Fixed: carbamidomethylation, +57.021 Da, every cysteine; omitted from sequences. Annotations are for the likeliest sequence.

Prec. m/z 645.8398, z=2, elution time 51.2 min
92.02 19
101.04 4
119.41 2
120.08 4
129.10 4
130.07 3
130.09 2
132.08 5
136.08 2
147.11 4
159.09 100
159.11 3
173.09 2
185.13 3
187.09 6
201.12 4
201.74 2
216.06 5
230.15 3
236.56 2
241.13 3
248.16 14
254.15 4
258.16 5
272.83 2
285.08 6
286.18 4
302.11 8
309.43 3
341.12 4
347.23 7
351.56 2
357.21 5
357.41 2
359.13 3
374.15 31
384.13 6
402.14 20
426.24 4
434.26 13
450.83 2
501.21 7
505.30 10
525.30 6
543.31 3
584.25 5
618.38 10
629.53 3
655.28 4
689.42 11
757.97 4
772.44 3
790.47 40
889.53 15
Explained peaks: 147.11 = y_1, 248.16 = y_2, 347.23 = y_3, 434.26 = y_4, 505.30 = y_5, 618.38 = y_6, 689.42 = y_7, 790.47 = y_8, 889.53 = y_9, 101.04 = b_1, 216.06 = b_2, 402.14 = b_3, 501.21 = b_4, 129.10 = y_1-H2O, 130.09 = y_1-NH3, 230.15 = y_2-H2O, 384.13 = b_3-H2O, 584.25 = b_5-H2O, 655.28 = b_6-H2O, 374.15 = a_3, 173.09 = internal TA, 185.13 = internal AL, 201.12 = internal VT, 286.18 = internal TAL, 302.11 = internal DW, 357.21 = internal TALA, 159.09 = imm. W
Candidate sequences:
#1 [Carbamyl]-GDWVTALASVTK 85%
Modified residues: carbamylation on the N-terminus; Calculated monoisotopic mass: 1289.6616 Da; Error: +2.7 ppm; Explained intensity: 76%; Bonds covered: 11 of 11; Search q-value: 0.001

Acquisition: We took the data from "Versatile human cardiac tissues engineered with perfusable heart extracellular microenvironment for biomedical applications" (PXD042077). Biological source: Sus scrofa domesticus. Decellularized porcine heart extracellular matrix (HEM) hydrogel, used as a scaffold for engineered human cardiac tissues, was profiled by bottom-up proteomics. The design tests reproducibility across production batches from one donor (A#1–A#3) and across different donor hearts (A, B, C). Experimental condition: material: decellularized heart extracellular matrix hydrogel. Peptides were produced with trypsin as the protease. Instrument = Q Exactive HF; fragmentation = HCD.